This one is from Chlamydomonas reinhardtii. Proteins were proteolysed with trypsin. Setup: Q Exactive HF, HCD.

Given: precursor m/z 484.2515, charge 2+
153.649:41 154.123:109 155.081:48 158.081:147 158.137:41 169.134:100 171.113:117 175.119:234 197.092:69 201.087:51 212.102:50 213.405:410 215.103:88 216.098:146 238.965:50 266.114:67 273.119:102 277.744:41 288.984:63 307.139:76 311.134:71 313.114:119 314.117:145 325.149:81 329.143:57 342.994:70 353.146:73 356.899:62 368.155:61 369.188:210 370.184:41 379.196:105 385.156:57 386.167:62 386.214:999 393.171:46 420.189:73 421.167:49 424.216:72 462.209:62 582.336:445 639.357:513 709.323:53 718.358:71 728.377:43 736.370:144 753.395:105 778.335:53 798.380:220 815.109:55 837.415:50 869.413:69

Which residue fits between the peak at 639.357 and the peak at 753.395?
Difference 114.038, in line with asparagine (N) (residue mass 114.043).

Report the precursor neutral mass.
It is 966.488 Da, since (m/z − 1.00728) × 2 gives that value.

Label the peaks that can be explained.
175.119 = y1+, 386.214 = y3+, 582.336 = y5+, 639.357 = y6+, 753.395 = y7+, 215.103 = b2+, 329.143 = b3+, 386.167 = b4+, 369.188 = y3-NH3+, 736.370 = y7-NH3+, 837.415 = y8-NH3+, 197.092 = b2-H2O+, 311.134 = b3-H2O+, 368.155 = b4-H2O+, 155.081 = internal GP, 212.102 = internal PN, 216.098 = internal TN, 273.119 = internal TNG

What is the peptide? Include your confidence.
[Acetyl]-ATNGPVPNR, 99%